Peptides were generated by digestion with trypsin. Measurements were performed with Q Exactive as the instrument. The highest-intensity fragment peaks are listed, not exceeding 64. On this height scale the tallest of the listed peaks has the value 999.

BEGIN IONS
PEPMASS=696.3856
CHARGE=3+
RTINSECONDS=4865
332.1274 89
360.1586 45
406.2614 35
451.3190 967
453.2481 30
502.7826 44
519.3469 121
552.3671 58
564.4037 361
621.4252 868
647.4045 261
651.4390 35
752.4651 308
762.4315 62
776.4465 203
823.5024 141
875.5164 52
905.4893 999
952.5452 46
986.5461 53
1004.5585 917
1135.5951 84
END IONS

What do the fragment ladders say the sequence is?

Precursor: m/z 696.3856; charge: 3+; neutral mass: 2086.135 Da.

From a start of water plus a proton (19.018), the y ions read from the C-terminal end:
y1 451.3190: +432.3012 = K(+304.21)
y2 564.4037: +113.0847 = L/I
y3 621.4252: +57.0215 = G
y4 752.4651: +131.0399 = M
y5 823.5024: +71.0373 = A
y6 952.5452: +129.0428 = E
From the last y ion to the intact peptide (MH+): 1134.60 = an unassigned stretch

Reading from the N-terminal end, the b series starts at a proton (1.007):
b1 406.2614: +405.2541 = T with the terminal +304.21
b2 519.3469: +113.0855 = L/I
b3 647.4045: +128.0576 = Q
b4 776.4465: +129.0420 = E
b5 905.4893: +129.0428 = E
b6 1004.5585: +99.0692 = V
b7 1135.5951: +131.0366 = M

The spectrum is assigned to [+304.2071]-TLQEEVMEAMGIK[+304.2071], calculated mass 2086.130 Da. The steps do not tell L from I, so the letters chosen there are not shown by the ladders.

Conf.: firm
Interpreted peaks: 332.1274 MEA internal, 360.1586 EVM internal, 406.2614 b1, 451.3190 y1, 519.3469 b2, 564.4037 y2, 621.4252 y3, 647.4045 b3, 752.4651 y4, 776.4465 b4, 823.5024 y5, 905.4893 b5, 952.5452 y6, 986.5461 b6-H2O, 1004.5585 b6, 1135.5951 b7